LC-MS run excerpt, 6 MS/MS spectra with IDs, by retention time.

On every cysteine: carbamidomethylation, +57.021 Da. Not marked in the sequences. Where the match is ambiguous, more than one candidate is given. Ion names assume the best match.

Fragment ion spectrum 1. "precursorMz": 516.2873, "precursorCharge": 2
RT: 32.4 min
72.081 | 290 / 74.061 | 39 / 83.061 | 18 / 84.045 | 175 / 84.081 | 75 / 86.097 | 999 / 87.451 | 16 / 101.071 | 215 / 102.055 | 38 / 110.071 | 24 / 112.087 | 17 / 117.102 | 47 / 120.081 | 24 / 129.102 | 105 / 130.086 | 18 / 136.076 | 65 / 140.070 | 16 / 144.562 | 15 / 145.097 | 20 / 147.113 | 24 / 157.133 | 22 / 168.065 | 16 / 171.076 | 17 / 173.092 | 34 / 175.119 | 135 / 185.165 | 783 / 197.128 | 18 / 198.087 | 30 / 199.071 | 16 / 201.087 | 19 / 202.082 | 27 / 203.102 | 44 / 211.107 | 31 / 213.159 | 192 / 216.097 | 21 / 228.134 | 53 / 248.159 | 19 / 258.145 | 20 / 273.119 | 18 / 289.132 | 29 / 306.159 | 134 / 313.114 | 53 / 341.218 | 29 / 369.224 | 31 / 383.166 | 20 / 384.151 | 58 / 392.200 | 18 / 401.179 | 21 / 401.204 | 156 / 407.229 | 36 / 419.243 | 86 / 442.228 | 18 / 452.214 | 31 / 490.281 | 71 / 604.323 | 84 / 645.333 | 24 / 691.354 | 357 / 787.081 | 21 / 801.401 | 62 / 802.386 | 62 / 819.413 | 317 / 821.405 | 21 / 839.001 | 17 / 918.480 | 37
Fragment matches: 72.081 imm V, 84.045 imm Q-NH3, 86.097 imm L/I, 101.071 imm Q, 112.087 imm R-NH3, 175.119 y1, 185.165 a2, 198.087 int QS-H2O, 202.082 int SN, 213.159 b2, 216.097 int QS, 228.134 int VQ, 273.119 int SNA, 289.132 y2-NH3, 306.159 y2, 341.218 b3, 401.179 int QSNA, 401.204 y7-H2O 2+, 419.243 y3, 490.281 y4, 604.323 y5, 691.354 y6, 801.401 y7-H2O, 802.386 y7-NH3, 819.413 y7, 918.480 y8
Best candidate: IVQSNAIMR
P(correct): 99%
Chemical formula: C43H78N14O13S; Bond coverage: 8 of 8

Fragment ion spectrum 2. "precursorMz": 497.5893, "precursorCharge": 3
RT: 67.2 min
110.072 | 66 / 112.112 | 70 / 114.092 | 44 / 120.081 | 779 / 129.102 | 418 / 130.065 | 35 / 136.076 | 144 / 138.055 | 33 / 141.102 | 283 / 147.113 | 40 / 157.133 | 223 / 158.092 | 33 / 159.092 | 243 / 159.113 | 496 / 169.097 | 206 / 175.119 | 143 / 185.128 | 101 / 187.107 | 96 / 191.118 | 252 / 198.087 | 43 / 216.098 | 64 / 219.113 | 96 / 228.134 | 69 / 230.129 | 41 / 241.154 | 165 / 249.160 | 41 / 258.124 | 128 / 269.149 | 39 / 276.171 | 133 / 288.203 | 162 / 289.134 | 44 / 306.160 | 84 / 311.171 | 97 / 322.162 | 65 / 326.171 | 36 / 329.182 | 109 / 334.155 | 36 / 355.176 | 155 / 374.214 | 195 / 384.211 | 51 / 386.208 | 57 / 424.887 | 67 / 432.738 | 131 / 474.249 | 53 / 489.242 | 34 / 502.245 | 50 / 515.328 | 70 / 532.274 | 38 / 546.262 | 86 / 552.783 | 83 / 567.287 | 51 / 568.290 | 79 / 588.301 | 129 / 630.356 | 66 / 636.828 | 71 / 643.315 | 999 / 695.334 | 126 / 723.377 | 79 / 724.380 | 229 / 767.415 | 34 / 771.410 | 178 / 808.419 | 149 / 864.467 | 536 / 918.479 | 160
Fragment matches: 120.081 imm F, 158.092 y1-NH3, 159.092 imm W, 175.119 y1, 191.118 a2, 219.113 b2, 322.162 y6 2+, 355.176 int PAW, 374.214 y3, 386.208 y7 2+, 424.887 y11 3+, 489.242 y4, 502.245 int PAWF, 546.262 y5, 552.783 y9 2+, 588.301 y10 2+, 636.828 y11 2+, 643.315 y6, 771.410 y7, 918.479 y8
Best candidate: FAPAWFKPGDAQR
P(correct): 99%
Chemical formula: C71H99N19O17; Bond coverage: 10 of 12
Probably mixed in: SVINTIPHDLVQR, charge 3, m/z 497.95; its peaks: 187.107 b2, 515.328 y4, 630.356 y5, 767.415 y6, 864.467 y7

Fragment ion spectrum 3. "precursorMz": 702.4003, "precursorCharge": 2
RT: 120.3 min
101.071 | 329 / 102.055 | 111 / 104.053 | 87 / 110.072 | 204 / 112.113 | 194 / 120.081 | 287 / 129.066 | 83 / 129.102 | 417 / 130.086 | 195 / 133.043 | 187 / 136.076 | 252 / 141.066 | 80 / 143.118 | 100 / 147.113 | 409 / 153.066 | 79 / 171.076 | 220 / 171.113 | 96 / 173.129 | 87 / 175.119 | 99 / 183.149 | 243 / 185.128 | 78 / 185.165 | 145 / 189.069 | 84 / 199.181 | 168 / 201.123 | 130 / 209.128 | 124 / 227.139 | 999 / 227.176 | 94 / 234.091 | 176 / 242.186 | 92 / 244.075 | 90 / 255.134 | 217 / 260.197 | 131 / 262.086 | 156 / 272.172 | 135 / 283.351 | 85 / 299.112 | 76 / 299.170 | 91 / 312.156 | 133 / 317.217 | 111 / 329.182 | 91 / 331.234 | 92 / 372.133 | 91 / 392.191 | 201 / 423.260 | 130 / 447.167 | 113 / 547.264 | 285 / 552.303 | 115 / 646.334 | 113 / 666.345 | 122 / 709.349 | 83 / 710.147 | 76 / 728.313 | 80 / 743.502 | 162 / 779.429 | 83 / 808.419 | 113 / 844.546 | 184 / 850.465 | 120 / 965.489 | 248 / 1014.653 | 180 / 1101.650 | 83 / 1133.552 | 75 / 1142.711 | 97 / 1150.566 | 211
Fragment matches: 101.071 imm Q, 129.102 y1-H2O, 130.086 y1-NH3, 133.043 a1, 147.113 y1, 234.091 a2, 242.186 y2-H2O, 244.075 b2-H2O, 260.197 y2, 262.086 b2, 299.170 int QGL, 331.234 y3, 372.133 b3-H2O, 447.167 b4, 743.502 y7, 844.546 y8, 1014.653 y10, 1142.711 y11
Best candidate: CTQGLTSVLLALK
P(correct): 99%
Chemical formula: C61H110N16O19S; Bond coverage: 8 of 12

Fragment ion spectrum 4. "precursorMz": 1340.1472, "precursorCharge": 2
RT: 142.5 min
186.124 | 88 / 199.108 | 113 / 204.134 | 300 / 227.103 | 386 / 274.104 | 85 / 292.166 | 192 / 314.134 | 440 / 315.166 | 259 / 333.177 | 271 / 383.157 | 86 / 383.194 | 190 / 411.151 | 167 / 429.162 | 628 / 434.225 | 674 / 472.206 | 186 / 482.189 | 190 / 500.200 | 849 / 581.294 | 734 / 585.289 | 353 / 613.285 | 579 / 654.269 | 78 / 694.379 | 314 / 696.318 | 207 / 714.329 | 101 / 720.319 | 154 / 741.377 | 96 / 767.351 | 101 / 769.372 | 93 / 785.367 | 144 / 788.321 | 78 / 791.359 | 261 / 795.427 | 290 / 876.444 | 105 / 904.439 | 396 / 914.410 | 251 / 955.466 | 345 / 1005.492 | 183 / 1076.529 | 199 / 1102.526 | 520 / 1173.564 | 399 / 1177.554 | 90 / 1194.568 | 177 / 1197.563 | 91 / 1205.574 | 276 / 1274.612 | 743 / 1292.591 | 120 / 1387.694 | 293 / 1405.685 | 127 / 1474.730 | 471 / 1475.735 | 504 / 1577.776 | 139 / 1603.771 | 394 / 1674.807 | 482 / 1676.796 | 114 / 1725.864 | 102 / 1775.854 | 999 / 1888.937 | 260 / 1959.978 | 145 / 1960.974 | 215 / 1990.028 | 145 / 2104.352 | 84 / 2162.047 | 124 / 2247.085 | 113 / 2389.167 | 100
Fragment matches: 186.124 y2-H2O, 199.108 int PE-CO, 204.134 y2, 227.103 int PE, 274.104 int SDA, 292.166 b2, 314.134 int PES, 315.166 y3-H2O, 333.177 y3, 429.162 int PESD, 434.225 y4, 500.200 int PESDA, 581.294 y5, 613.285 int PESDAI, 694.379 y6, 720.319 b6, 791.359 b7, 795.427 y7, 876.444 a8, 904.439 b8, 955.466 y8, 1005.492 b9, 1076.529 b10, 1102.526 y9, 1173.564 y10, 1194.568 y22 2+, 1205.574 b11, 1274.612 y11, 1387.694 y12, 1405.685 b13, 1474.730 y13, 1475.735 y13 13C, 1577.776 b15, 1603.771 y14, 1674.807 y15, 1775.854 y16, 1888.937 y17, 1959.978 y18, 1960.974 y18 13C, 2162.047 y20
Best candidate: YKPESDAITAESITAFCTLFTEGK
P(correct): 99%
Chemical formula: C119H183N27O41S; Bond coverage: 19 of 23

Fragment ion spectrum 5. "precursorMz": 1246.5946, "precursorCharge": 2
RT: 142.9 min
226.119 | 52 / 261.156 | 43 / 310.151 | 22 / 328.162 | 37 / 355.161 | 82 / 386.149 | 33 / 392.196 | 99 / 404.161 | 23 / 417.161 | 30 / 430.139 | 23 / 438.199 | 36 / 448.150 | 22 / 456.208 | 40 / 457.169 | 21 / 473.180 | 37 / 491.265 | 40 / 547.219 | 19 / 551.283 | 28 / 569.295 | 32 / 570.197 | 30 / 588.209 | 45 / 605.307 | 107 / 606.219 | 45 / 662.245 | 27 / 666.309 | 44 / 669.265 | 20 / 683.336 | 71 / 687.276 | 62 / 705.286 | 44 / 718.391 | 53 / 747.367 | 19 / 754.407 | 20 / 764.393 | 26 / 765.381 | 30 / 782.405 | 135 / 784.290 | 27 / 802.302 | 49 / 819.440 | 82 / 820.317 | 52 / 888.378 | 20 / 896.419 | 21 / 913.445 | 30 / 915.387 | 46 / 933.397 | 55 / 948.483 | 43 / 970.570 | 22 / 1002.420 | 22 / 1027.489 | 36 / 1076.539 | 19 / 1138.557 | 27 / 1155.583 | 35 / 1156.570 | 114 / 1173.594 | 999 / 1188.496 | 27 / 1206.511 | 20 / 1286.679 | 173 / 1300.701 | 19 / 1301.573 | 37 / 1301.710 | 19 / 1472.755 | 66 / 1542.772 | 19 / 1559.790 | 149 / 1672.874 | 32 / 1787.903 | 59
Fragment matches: 226.119 int PQ, 261.156 y2, 355.161 int PQE, 386.149 b5-H2O, 392.196 y3, 404.161 b5, 417.161 int SDVD, 456.208 int PQET, 473.180 b6-H2O, 491.265 y4, 569.295 int PQETL, 588.209 b7-H2O, 605.307 y5, 606.219 b7, 683.336 int PQETLN, 687.276 b8-H2O, 705.286 b8, 718.391 y6, 802.302 b9-H2O, 819.440 y7, 820.317 b9, 915.387 b10-H2O, 933.397 b10, 948.483 y8, 1002.420 b11-H2O, 1076.539 y9, 1155.583 y10-H2O, 1156.570 y10-NH3, 1173.594 y10, 1188.496 b12-H2O, 1206.511 b12, 1286.679 y11, 1301.573 b13-H2O, 1472.755 y12, 1542.772 y13-NH3, 1559.790 y13, 1672.874 y14, 1787.903 y15
Best candidate: GTGGMSDVDISWIPQETLNVMNK
P(correct): 99%
Chemical formula: C106H170N28O37S2; Bond coverage: 16 of 22

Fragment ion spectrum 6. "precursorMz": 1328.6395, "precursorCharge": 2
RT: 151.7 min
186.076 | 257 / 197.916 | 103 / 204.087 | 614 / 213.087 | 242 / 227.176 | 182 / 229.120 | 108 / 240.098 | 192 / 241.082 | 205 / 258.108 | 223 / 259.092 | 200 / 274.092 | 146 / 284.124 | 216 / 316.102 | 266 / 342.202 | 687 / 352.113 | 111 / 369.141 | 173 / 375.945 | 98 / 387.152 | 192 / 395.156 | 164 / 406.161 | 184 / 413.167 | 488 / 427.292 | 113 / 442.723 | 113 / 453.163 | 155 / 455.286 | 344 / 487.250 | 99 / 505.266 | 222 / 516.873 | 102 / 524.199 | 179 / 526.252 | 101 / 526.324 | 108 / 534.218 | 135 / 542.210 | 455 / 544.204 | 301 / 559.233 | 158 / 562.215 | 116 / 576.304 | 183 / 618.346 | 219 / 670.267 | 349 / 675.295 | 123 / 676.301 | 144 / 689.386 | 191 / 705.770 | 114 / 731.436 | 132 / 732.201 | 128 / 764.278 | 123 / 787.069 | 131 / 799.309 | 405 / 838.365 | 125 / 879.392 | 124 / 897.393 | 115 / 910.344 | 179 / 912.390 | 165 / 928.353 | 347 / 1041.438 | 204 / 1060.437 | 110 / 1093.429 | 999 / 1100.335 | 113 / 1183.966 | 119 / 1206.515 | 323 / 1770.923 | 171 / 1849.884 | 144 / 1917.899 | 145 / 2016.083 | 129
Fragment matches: 227.176 b2, 284.124 int PDA, 342.202 b3, 369.141 int EEQ-H2O, 387.152 int EEQ, 406.161 y3-H2O, 413.167 int PDAE, 427.292 a4, 455.286 b4, 505.266 int DILY, 534.218 y4-H2O, 542.210 int PDAEE, 670.267 int PDAEEQ, 731.436 b6, 1093.429 y9, 1206.515 y10
Best candidate: IIDILYATDEGFVIPDAEEQEEF
P(correct): 90%
Chemical formula: C121H178N24O43; Bond coverage: 6 of 22

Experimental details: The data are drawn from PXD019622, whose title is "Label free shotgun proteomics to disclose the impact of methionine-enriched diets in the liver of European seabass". Biological source: Dicentrarchus labrax. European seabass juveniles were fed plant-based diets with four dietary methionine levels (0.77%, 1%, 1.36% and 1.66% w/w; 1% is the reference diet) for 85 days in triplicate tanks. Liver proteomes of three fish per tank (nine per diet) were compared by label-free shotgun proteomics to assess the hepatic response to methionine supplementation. Recorded for this sample: material: liver; time: 85 days of feeding. The proteins underwent trypsin digestion. Which instrument? Q Exactive.